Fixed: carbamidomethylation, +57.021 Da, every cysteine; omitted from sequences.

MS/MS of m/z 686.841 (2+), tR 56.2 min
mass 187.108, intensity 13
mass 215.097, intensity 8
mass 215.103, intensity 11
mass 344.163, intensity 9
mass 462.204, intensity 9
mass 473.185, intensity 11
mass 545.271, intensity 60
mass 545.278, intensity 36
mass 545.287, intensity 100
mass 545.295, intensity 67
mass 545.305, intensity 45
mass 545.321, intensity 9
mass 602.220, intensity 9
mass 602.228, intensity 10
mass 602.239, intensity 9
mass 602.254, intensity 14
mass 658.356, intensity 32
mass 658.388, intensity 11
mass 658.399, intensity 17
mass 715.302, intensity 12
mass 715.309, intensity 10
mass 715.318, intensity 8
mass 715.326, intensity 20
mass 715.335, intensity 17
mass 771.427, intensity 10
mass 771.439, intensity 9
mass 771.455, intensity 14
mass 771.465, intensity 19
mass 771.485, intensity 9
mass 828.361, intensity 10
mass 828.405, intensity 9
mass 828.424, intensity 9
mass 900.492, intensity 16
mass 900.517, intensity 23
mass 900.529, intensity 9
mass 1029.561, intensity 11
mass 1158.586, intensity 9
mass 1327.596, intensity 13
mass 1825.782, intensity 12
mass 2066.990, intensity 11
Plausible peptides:
#1 DVEEELIPLCR, probability 0.75
#2 DVEEEIIPLCR, probability 0.25
Mass alone cannot separate the I and L versions.
Observed mass: 1371.667 Da
Fragment matches (first sequence):
| m/z | ion |
|---|---|
| 545.287 | y4+ |
| 771.455 | y6+ +LI |
| 900.492 | y7+ +E |
| 1158.586 | y9+ +EE |
| 215.103 | b2+ +DV |
| 473.185 | b4+ +EE |
| 602.228 | b5+ +E |
| 715.318 | b6+ +L |
| 828.405 | b7+ +I |
| 187.108 | a2+ |

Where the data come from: The material is from Gossypium hirsutum. Enzyme used for proteolysis: trypsin. MS/MS acquired on TripleTOF 6600.